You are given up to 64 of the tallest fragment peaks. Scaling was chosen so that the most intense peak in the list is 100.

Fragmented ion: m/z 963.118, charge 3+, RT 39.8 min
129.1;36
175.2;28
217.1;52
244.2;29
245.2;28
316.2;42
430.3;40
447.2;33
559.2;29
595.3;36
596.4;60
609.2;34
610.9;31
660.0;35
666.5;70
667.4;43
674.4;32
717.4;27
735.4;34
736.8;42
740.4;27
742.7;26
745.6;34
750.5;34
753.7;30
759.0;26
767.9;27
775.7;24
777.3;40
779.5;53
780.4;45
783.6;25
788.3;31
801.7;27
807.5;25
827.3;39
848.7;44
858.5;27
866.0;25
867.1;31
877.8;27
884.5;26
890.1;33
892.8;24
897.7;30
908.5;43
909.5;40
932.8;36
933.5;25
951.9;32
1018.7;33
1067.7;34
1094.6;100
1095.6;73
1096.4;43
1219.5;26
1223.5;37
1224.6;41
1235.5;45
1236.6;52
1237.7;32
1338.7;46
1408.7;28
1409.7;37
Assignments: 175.2 is y1+, 595.3 is y5+, 666.5 is y6+, 779.5 is y7+, 908.5 is y8+, 1094.6 is y10+, 1223.5 is y11+, 1408.7 is y13+, 1235.5 is b11+, 740.4 is b13++, 775.7 is b14++, 897.7 is b16++, 827.3 is y15++ or b23+++, 1095.6 is y10+ iso1
Best hit: DGKKETFDEANPFANEGEEIASVAYR (prob. 90%)
PTMs: none; Intensity explained: 27%; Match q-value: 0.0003

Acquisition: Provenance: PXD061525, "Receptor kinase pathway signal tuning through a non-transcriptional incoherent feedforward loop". Origin (species): Arabidopsis thaliana. Anti-GFP immunoprecipitation of MAKR5-GFP, SDS-PAGE, in-gel trypsin digestion (5 lane slices for shotgun, or MAKR5 band for phospho analysis); nano-LC C18 on an Orbitrap Fusion, DDA top speed, HCD, ion-trap MS2. Experimental condition: treatment: CLE45 peptide; material: seedlings; dose: 20 nM; time: 2 h treatment; extract: anti-GFP immunoprecipitate, MAKR5 gel band 60-100 kDa. Proteins were subjected to digestion with trypsin. Spectrometer: Orbitrap Fusion. Fragment tolerance: 0.5 m/z.